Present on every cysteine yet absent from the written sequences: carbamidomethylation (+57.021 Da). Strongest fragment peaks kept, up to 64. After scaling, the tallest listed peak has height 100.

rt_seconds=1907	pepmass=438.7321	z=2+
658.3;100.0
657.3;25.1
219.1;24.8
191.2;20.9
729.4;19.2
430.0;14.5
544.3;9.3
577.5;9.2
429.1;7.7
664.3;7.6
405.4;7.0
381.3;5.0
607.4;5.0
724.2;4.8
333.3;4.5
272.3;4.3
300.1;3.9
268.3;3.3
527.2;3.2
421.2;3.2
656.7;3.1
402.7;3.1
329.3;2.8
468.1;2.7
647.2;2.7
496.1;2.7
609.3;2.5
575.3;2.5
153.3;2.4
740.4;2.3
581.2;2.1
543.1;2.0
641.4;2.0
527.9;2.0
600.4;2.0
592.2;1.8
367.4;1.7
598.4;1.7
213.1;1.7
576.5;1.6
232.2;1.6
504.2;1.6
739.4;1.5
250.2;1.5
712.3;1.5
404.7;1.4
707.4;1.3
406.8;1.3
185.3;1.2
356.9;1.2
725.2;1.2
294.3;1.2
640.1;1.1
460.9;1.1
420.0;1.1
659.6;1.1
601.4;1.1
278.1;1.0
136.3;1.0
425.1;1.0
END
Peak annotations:
| m/z | ion |
|---|---|
| 268.3 | y2 |
| 381.3 | y3 |
| 544.3 | y4 |
| 658.3 | y5 |
| 729.4 | y6 |
| 219.1 | b2 |
| 333.3 | b3 |
| 496.1 | b4 |
| 609.3 | b5 |
| 724.2 | b6 |
| 527.2 | y4-17 |
| 641.4 | y5-17 |
| 191.2 | a2 |
| 430.0 | parent-18^2 |
| 725.2 | b6 iso1 |
Possible peptides:
  FANYIDK[Label:13C(6)] (very high)
PTMs: a heavy SILAC label on K7; Error: +1.4 ppm; Explained intensity: 62%; Backbone bonds with an ion: 6 of 6; Source protein: Vimentin (Vim, P20152); Position in protein: 114-120; Protein's organism: Mus musculus; Observed mass: 875.450 Da; Residues the ladder does not order: none

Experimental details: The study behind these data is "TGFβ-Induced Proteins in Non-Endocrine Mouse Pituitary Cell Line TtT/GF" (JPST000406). The sample is from Mus musculus. Digestion enzyme: trypsin. Instrument used: LTQ Orbitrap. Fragment tolerance: 0.5 m/z.